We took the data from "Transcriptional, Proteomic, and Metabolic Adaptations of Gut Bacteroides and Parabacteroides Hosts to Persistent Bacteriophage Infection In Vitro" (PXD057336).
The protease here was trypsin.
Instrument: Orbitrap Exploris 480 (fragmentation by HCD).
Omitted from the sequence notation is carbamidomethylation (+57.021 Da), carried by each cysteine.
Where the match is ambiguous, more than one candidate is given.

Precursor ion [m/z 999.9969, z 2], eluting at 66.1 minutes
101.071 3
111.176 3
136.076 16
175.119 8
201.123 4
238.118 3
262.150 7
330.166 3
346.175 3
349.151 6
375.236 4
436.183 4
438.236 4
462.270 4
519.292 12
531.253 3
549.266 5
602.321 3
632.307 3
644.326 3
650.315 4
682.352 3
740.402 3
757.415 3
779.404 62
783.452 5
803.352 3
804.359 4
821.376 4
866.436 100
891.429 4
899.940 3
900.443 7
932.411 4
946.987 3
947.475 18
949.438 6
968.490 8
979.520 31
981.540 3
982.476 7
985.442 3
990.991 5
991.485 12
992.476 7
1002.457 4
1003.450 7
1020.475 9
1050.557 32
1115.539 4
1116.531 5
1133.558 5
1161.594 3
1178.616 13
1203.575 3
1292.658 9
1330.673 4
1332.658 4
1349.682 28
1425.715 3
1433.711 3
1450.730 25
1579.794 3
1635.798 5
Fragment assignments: Q immonium 101.071, Y immonium 136.076, y(1)+ 175.119, b(2)+ 201.123, y(2)+ 262.150, b(3)-H2O+ 346.175, YGQ internal 349.151, y(3)+ 375.236, SYGQ internal 436.183, y(4)+ 462.270, y(5)+ 519.292, b(5)-H2O+ 531.253, b(5)+ 549.266, b(6)-H2O+ 632.307, b(6)+ 650.315, y(6)+ 682.352, y(7)+ 779.404, b(8)-NH3+ 804.359, b(8)+ 821.376, y(8)+ 866.436, y(17)-NH3++ 891.429, y(17)++ 899.940, y(17)++ iso1 900.443, b(9)-NH3+ 932.411, b(9)+ 949.438, y(9)+ 979.520, parent-H2O++ 990.991, parent-NH3++ 991.485, a(10)+ 992.476, b(10)-H2O+ 1002.457, b(10)-NH3+ 1003.450, b(10)+ 1020.475, y(10)+ 1050.557, b(11)-H2O+ 1115.539, b(11)-NH3+ 1116.531, b(11)+ 1133.558, y(11)-NH3+ 1161.594, y(11)+ 1178.616, b(12)-NH3+ 1203.575, y(12)+ 1292.658, y(13)-NH3+ 1332.658, y(13)+ 1349.682, y(14)-NH3+ 1433.711, y(14)+ 1450.730, y(16)+ 1635.798
Proposed peptide: LSYGQTGNQAISPYGSLSR
P(correct): 99%
Other possibilities: none
PTMs: none
Molecular formula: C86H135N25O30
Error: -0.7 ppm
Share of listed intensity explained: 85%
From protein: TonB-dependent receptor (DWX27_13670, A0A3E4KWN5)
Location: 659-677
Organism: Bacteroides intestinalis
Neutral mass: 1997.979 Da
Order taken from the database: L1-S2, G4-Q5